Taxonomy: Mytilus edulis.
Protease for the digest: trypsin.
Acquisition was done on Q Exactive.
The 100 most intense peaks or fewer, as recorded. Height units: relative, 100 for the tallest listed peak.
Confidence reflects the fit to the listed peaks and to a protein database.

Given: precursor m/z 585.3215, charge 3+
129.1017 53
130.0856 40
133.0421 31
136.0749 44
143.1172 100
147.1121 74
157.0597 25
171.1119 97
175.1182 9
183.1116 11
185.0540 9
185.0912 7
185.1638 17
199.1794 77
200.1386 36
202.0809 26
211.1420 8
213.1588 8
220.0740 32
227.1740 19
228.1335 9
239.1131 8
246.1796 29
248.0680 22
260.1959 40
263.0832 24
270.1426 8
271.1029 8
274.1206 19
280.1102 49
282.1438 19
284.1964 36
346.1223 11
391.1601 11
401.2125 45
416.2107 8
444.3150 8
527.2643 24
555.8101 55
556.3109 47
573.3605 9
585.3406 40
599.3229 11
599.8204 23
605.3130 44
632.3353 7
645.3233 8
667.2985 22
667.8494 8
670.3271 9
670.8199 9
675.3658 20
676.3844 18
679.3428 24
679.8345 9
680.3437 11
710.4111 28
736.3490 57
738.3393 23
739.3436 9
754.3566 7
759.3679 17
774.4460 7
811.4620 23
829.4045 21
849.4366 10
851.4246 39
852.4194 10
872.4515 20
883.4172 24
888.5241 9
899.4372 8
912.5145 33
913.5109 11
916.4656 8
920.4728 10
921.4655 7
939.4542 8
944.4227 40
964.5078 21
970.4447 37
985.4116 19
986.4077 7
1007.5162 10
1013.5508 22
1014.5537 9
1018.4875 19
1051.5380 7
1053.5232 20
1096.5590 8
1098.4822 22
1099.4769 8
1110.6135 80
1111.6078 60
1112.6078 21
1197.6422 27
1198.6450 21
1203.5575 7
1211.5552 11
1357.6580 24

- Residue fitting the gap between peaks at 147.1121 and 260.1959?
  The spacing comes out at 113.0838. That corresponds to leucine or isoleucine (L/I), residue mass 113.0841.

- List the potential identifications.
  AVLIC(+57.02)SPTTTHEAIIK
Match confidence: almost certain, 99%

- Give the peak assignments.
  m/z 143.1172: a2
m/z 171.1119: b2
m/z 1110.6135: y10
m/z 147.1121: y1
m/z 1111.6078: y10 13C
m/z 555.8101: y10²⁺
m/z 129.1017: y1-H2O
m/z 556.3109: y10²⁺ 13C
m/z 130.0856: y1-NH3
m/z 260.1959: y2
m/z 284.1964: b3
m/z 912.5145: y8
m/z 133.0421: imm C(cam)
m/z 710.4111: y6
m/z 1197.6422: y11
m/z 679.3428: y12²⁺
m/z 1357.6580: y12
m/z 811.4620: y7
m/z 1013.5508: y9
m/z 667.2985: internal PTTTHE
m/z 1198.6450: y11 13C
m/z 1112.6078: y10 13C2
m/z 913.5109: y8 13C
m/z 599.3229: y11²⁺
m/z 1014.5537: y9 13C
m/z 670.8199: y12-NH3²⁺
m/z 573.3605: y5
m/z 670.3271: y12-H2O²⁺
m/z 444.3150: y4

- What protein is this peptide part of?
  IolG (MEDL_61643, A0A8S3V0P9), residues 49 to 64.

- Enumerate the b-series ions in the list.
  b2 and b3.

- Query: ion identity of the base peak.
  The peak at m/z 143.1172 is assigned to a2, which represents the first 2 residues (AV), charge 1+, minus CO.